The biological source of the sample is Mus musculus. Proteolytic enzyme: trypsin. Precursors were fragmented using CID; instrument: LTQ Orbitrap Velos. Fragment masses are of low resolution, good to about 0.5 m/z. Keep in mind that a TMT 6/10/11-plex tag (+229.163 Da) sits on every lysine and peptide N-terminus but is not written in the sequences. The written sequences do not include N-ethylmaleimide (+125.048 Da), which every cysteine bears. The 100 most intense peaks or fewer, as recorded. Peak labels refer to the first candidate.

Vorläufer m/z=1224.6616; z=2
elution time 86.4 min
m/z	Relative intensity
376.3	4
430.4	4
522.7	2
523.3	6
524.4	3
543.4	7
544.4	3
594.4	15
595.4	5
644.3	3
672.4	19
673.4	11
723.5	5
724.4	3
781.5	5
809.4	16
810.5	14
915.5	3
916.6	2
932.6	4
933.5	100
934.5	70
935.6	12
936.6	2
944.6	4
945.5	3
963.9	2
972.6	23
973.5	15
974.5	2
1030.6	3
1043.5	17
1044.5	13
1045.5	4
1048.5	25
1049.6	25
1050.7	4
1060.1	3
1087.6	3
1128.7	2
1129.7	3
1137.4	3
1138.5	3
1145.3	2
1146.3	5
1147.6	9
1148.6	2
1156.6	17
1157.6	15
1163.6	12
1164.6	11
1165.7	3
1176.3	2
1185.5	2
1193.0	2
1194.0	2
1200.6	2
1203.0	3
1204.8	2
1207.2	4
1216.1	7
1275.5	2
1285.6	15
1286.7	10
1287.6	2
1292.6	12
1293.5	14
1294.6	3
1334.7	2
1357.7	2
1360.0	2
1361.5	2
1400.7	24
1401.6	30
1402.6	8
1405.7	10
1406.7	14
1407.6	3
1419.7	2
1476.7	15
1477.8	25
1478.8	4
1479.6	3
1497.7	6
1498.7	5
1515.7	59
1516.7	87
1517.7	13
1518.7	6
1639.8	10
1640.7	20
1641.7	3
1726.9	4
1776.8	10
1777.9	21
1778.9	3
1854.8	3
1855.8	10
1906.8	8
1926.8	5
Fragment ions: 376.3 y1 | 523.3 y2 | 594.4 y3 | 723.5 y4 | 933.5 y6 | 1048.5 y7 | 1163.6 y8 | 1292.6 y9 | 1405.7 y10 | 1476.7 y11 | 1639.8 y12 | 1776.8 y13 | 543.4 b3 | 672.4 b4 | 809.4 b5 | 972.6 b6 | 1043.5 b7 | 1156.6 b8 | 1285.6 b9 | 1400.7 b10 | 1515.7 b11 | 1854.8 b14 | 915.5 y6-18 | 1030.6 y7-18 | 1275.5 y9-17 | 1138.5 b8-18 | 1497.7 b11-18 | 644.3 a4 | 781.5 a5 | 524.4 y2 isotope | 544.4 b3 isotope | 595.4 y3 isotope | 724.4 y4 isotope | 934.5 y6 isotope | 973.5 b6 isotope | 1044.5 b7 isotope | 1157.6 b8 isotope | 1164.6 y8 isotope | 1286.7 b9 isotope | 1498.7 b11-18 isotope
Peptide: TVLEHYALEDDPLEAFK 99%
Modified residues: only the fixed ones | Calculated monoisotopic mass: 2447.2990 Da | Bond coverage: 13 of 16 | Taxon: Mus musculus | Precursor neutral mass: 2447.309 Da